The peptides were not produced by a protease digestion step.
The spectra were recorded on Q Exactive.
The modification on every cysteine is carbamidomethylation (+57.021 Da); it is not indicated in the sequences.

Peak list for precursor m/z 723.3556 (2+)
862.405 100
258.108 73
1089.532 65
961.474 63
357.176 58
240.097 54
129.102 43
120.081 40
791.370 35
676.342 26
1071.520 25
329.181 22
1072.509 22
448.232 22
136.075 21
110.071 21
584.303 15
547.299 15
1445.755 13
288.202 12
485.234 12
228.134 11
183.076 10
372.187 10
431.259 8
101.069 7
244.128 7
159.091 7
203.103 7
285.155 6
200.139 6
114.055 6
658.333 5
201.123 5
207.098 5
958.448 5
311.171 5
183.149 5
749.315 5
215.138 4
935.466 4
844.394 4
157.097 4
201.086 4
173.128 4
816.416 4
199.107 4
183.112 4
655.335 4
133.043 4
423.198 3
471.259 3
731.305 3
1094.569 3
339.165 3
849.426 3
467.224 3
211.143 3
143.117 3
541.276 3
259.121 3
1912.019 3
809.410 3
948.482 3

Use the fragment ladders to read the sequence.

The neutral mass calculated from the precursor m/z 723.3556 and charge 2+ is 1444.697 Da.

y series read C-terminus first; origin at water plus a proton (19.018):
y2 288.202: +269.184 = perhaps L/I + R (order unknown)
y3 448.232: +160.030 = C(+57.02)
y4 547.299: +99.067 = V
y5 676.342: +129.043 = E
y6 791.370: +115.028 = D
y7 862.405: +71.035 = A
y8 961.474: +99.069 = V
y9 1089.532: +128.058 = Q
Last y ion to whole peptide (MH+): 356.17 = residues not identified by this step

With a proton (1.007) as the starting point, the b ladder from the N-terminus reads:
b1 114.055: +113.048 = A with the terminal +42.01
b2 201.086: +87.031 = S
b3 258.108: +57.022 = G
b4 357.176: +99.068 = V
b5 485.234: +128.058 = Q
b6 584.303: +99.069 = V
b7 655.335: +71.032 = A

From these steps alone: (ac)-ASGVQVADEVC{269.184}.

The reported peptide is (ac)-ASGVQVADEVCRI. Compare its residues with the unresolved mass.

269.184 = RI (calculated 269.185)
Peptide mass: 1444.698 Da (calculated).

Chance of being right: 99%
What each peak is:
  288.202 y2
  448.232 y3
  547.299 y4
  676.342 y5
  791.370 y6
  862.405 y7
  961.474 y8
  1089.532 y9
  114.055 b1
  201.086 b2
  258.108 b3
  357.176 b4
  485.234 b5
  584.303 b6
  655.335 b7
  658.333 y5-H2O
  844.394 y7-H2O
  1071.520 y9-H2O
  1072.509 y9-NH3
  183.076 b2-H2O
  240.097 b3-H2O
  339.165 b4-H2O
  467.224 b5-H2O
  329.181 a4
  129.102 internal GV-CO
  157.097 internal GV
  200.139 internal VQ-CO
  228.134 internal VQ
  244.128 internal SGV
  285.155 internal GVQ
  372.187 internal SGVQ
  101.069 imm. Q
  133.043 imm. C(cam)